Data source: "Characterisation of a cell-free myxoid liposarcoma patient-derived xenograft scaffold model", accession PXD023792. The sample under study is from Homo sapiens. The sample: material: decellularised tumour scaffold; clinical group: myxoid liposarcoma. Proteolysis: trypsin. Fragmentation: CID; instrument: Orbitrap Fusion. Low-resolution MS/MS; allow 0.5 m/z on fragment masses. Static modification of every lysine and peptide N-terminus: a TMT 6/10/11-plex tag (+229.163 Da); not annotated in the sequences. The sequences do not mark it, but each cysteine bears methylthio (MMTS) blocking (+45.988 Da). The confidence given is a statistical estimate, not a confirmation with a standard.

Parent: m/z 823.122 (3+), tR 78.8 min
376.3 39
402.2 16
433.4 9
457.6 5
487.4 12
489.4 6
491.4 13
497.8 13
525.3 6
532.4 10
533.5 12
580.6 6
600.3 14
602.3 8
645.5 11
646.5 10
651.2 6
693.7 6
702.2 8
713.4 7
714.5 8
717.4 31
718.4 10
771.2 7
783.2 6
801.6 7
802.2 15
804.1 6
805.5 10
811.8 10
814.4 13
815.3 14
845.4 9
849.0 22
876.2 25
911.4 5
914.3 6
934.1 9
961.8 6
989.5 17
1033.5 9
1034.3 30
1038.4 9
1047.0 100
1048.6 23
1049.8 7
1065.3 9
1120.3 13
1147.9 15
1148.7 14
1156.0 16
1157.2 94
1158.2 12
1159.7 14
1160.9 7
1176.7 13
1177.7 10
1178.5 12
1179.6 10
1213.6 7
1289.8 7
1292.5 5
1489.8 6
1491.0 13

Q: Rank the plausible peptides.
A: GDSIDQCALIQSIKDK (confident, 99%)

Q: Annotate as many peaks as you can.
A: [(376.3, "y1 +K"), (491.4, "y2 +D"), (961.8, "y4 +IK"), (1048.6, "y5 +S"), (1176.7, "y6 +Q"), (1289.8, "y7 +I"), (645.5, "y7^2"), (702.2, "y8^2 +L"), (811.8, "y10^2 +CA"), (876.2, "y11^2 +Q"), (1033.5, "y14^2 +SID"), (402.2, "b2 +GD"), (489.4, "b3 +S"), (602.3, "b4 +I"), (717.4, "b5 +D"), (845.4, "b6 +Q"), (497.8, "b7^2 +C"), (1065.3, "b8 +A"), (533.5, "b8^2"), (1178.5, "b9 +L"), (989.5, "b14^2"), (1047.0, "b15^2 +D"), (1159.7, "y6-17"), (801.6, "b13-18^2"), (718.4, "b5 isotope"), (1160.9, "y6-17 isotope"), (1177.7, "y6 isotope"), (1179.6, "b9 isotope")]